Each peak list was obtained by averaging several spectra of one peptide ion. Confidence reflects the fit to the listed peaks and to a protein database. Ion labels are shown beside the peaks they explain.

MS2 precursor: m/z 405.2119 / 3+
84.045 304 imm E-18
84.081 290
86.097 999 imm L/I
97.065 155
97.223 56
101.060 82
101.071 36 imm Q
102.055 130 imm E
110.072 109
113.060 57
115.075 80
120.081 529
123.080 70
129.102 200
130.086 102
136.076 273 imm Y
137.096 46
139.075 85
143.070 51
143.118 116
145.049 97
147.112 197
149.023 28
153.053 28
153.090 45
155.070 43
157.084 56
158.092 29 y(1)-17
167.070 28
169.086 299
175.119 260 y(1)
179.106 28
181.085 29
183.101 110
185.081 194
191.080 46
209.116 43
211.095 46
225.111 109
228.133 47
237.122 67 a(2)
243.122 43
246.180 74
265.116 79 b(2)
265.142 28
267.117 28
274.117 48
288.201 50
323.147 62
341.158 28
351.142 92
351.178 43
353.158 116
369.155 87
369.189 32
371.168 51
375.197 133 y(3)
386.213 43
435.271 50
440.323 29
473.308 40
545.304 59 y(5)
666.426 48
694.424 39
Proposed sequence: TYLYQGIAER (90%)
Mods: none | Elemental formula: C55H84N14O17 | Share of listed intensity explained: 34% | Source protein: Small heat shock protein IbpA (ibpA, P0C054) | Order not fixed by the main ion series: T1-Y2, L3-Q5, G6-I7, A8-E9

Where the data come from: Species of origin: Escherichia coli. The fragmentation method was HCD.